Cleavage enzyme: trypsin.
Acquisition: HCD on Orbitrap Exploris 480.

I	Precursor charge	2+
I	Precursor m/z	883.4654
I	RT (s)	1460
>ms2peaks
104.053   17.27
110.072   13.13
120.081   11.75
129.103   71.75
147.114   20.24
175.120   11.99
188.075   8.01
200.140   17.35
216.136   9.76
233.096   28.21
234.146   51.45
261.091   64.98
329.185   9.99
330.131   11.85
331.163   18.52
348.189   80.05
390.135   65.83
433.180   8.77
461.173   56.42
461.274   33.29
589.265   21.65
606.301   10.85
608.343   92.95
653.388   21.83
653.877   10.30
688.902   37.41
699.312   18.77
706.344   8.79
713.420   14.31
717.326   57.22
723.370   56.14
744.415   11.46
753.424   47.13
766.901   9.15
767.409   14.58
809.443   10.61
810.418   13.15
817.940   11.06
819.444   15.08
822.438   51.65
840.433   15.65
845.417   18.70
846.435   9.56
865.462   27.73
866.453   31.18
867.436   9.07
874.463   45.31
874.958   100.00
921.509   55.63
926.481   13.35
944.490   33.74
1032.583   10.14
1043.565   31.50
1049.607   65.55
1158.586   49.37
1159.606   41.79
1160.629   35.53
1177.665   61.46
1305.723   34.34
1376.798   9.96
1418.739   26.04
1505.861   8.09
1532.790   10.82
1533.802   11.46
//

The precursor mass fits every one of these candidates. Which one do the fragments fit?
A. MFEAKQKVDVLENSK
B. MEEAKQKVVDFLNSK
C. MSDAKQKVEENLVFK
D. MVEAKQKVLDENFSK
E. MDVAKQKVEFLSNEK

B
Looking at matched b and y ions, we get 9 for A, 28 for B, 3 for C, 6 for D and 3 for E.

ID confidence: high, 99%
Fragment ions:
104.053	immonium M
120.081	immonium F
129.103	y1-H2O
147.114	y1
200.140	internal AK
216.136	y2-H2O
233.096	a2
234.146	y2
261.091	b2
329.185	internal EAK
330.131	internal EEA
331.163	y3-NH3
348.189	y3
390.135	b3
433.180	a4
461.173	b4
461.274	y4
589.265	b5
608.343	y5
653.388	y11++
688.902	y12++
699.312	b6-H2O
706.344	y6-NH3
717.326	b6
723.370	y6
744.415	y13-H2O++
753.424	y13++
766.901	b13++
767.409	b13++ 13C
810.418	b14++
817.940	y14++
822.438	y7
845.417	b7
874.463	parent-H2O++
874.958	parent-NH3++
921.509	y8
926.481	b8-H2O
944.490	b8
1032.583	y9-NH3
1043.565	b9
1049.607	y9
1158.586	b10
1160.629	y10-NH3
1177.665	y10
1376.798	y12
1418.739	b12
1532.790	b13
1533.802	b13 13C